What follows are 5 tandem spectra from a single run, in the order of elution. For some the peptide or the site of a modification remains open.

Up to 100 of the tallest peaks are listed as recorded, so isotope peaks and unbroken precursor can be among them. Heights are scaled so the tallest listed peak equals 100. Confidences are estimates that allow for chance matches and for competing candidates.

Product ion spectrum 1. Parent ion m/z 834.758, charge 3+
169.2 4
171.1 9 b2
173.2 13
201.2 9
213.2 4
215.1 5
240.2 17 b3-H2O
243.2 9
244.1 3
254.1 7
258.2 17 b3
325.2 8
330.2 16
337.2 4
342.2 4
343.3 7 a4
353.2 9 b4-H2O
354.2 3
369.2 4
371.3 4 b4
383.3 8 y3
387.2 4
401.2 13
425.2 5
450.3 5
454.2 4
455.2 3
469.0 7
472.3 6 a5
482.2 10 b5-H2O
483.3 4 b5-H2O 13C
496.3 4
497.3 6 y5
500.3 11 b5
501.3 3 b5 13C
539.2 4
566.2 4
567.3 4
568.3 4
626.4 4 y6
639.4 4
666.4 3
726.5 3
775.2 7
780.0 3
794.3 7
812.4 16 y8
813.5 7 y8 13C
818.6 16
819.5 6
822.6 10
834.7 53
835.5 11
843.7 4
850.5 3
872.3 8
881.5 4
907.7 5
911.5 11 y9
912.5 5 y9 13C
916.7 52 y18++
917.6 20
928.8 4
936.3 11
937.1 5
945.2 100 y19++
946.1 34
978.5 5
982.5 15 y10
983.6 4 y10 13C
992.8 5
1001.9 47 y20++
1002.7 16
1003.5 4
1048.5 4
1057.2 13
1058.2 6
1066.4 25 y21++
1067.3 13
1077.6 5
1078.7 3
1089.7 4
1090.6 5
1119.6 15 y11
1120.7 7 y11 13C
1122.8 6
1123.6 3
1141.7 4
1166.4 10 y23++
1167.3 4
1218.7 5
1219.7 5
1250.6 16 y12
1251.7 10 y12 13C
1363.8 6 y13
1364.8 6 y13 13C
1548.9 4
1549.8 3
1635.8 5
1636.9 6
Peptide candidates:
  VASIEIGPVSGQ[Deamidated]IMHAVGEEGGHVK - 0.60
  VASIEIGPVSGQIMHAVGEEGGHVK as its M+1 isotope - 0.20
Either deamidation, or the instrument picked a heavier isotope.
Measured neutral mass: 2501.252 Da

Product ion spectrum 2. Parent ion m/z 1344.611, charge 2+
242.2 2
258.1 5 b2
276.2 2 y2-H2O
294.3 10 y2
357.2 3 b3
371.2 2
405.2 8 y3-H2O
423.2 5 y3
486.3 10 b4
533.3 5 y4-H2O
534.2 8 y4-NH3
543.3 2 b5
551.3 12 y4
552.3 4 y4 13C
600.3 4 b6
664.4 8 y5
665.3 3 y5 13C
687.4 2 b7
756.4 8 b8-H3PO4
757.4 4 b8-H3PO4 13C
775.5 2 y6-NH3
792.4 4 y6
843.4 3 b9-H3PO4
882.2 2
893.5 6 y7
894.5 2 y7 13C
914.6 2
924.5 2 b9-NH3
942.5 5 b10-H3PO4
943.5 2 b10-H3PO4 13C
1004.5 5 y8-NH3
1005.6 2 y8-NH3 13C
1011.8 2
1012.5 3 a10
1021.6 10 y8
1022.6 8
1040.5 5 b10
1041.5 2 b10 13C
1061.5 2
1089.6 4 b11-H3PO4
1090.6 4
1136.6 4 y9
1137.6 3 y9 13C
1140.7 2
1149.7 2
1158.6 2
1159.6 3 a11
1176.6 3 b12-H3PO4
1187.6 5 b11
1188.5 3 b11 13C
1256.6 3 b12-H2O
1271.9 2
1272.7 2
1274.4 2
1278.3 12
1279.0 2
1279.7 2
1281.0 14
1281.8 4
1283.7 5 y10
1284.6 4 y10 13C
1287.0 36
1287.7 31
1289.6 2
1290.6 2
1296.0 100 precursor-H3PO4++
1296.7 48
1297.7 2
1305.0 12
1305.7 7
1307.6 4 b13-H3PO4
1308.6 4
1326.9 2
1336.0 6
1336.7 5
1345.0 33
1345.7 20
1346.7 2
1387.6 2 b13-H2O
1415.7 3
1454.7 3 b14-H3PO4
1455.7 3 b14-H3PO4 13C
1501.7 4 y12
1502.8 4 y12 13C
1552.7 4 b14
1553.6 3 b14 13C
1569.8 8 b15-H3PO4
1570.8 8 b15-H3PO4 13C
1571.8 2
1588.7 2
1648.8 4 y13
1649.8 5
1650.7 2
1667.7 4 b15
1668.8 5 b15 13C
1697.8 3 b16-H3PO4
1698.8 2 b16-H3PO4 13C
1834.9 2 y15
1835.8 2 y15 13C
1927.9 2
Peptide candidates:
  RTVEGGSS[Phospho]SVFSMFDQTQIQEFK - 0.85
  RTVEGGSSS[Phospho]VFSMFDQTQIQEFK - 0.10
  RTVEGGS[Phospho]SSVFSMFDQTQIQEFK - 0.05
Too few site-determining ions to place the modification firmly.
Calculated mass: 2687.1938 Da | Backbone bonds with an ion: 18 of 22 | Taxon: Homo sapiens | Measured neutral mass: 2687.207 Da

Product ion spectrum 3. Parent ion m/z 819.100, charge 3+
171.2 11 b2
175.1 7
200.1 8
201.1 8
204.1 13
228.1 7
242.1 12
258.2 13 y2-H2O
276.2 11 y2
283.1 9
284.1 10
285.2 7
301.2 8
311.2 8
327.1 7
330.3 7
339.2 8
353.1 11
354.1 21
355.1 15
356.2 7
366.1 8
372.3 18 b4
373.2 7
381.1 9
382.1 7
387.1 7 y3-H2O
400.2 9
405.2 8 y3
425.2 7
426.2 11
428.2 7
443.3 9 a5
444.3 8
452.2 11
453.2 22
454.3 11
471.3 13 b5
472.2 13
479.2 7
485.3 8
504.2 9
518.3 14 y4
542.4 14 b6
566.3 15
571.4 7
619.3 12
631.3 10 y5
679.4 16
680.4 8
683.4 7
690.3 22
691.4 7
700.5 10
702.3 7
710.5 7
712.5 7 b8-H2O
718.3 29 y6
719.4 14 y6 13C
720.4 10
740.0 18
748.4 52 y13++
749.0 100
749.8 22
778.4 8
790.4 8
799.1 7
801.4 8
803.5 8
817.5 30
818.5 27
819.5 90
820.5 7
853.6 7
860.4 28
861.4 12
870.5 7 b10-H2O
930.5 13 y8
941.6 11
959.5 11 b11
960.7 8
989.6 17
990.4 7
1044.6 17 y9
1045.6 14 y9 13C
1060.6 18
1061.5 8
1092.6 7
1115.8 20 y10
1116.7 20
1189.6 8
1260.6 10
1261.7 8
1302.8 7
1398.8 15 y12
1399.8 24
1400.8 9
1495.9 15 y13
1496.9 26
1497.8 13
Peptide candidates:
  AVNSVASTTGAPPWANLVSILEEK as its M+1 isotope - 0.70
  AVNSVASTTGAPPWAN[Deamidated]LVSILEEK - 0.20
Either deamidation, or the instrument picked a heavier isotope.
Taxon: Homo sapiens | Measured neutral mass: 2454.278 Da (M+1 peak)

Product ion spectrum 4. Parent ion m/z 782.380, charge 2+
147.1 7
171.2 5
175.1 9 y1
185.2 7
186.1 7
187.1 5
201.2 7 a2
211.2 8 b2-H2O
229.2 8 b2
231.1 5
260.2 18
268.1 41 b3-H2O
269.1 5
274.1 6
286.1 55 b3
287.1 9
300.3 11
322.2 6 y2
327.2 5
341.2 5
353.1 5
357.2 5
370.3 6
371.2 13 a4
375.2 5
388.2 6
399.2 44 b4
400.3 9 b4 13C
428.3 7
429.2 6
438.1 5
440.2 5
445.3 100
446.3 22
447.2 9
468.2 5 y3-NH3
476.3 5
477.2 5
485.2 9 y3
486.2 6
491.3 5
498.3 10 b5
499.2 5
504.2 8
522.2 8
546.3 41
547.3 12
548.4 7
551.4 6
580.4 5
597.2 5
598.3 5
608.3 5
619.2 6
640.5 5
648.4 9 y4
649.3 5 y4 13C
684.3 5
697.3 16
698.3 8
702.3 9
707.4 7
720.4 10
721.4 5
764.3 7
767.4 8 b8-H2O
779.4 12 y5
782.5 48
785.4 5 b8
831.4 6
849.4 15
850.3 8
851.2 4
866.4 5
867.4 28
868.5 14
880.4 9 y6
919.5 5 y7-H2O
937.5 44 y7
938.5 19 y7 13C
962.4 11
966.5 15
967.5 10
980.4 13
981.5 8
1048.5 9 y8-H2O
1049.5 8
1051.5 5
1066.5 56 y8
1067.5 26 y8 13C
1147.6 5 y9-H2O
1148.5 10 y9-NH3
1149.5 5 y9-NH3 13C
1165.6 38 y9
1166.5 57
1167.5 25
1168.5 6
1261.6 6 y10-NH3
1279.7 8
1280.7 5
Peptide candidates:
  [Formyl]-ISGLVEGTMYYFR - 0.85
Calculated mass: 1562.7439 Da | Backbone bonds with an ion: 11 of 12 | Taxon: Homo sapiens | Measured neutral mass: 1562.745 Da

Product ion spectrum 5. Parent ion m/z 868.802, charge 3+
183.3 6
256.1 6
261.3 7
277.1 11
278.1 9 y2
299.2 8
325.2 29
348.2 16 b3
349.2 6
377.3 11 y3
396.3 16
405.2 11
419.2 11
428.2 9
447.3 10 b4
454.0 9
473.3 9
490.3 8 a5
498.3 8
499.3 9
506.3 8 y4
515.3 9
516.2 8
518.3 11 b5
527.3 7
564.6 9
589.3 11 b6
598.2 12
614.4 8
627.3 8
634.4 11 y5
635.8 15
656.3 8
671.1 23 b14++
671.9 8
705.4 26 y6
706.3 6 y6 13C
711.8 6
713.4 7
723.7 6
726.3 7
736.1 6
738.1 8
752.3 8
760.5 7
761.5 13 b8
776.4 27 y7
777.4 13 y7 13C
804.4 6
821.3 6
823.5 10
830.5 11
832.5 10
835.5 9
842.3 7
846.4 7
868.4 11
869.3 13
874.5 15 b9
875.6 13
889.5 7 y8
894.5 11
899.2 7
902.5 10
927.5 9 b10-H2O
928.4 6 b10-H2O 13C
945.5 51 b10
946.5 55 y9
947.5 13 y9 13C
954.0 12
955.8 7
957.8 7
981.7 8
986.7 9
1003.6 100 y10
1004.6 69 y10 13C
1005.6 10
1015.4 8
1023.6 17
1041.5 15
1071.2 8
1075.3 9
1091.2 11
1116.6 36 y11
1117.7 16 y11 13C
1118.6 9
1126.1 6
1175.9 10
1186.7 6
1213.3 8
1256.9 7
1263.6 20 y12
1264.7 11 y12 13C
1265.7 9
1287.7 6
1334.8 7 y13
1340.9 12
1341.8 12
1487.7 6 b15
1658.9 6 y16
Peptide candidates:
  LAYVAAGDLAPINAFIGGLAAQEVMK as its M+1 isotope - 0.80
  LAYVAAGDLAPIN[Deamidated]AFIGGLAAQEVMK - 0.05
Either deamidation, or the instrument picked a heavier isotope.
Taxon: Homo sapiens | Measured neutral mass: 2603.384 Da (M+1 peak)

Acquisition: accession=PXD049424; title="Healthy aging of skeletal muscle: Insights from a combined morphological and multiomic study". The sample analysed here came from Homo sapiens. Cryosections lysed in SDS buffer with sonication, reduced (TCEP), alkylated (IAA), S-Trap trypsin digestion; nano-LC C18 120 min gradient, DIA acquisition on Orbitrap with iRT standards; MaxQuant library-based LFQ. Sample conditions: material: skeletal muscle biopsy; clinical group: healthy (no neuromuscular disorder); extract: whole tissue protein lysate, tryptic digest. Peptides were generated by digestion with trypsin. Instrument: Orbitrap Fusion Lumos (fragmentation by HCD). Fragment masses are of low resolution, good to about 0.5 m/z.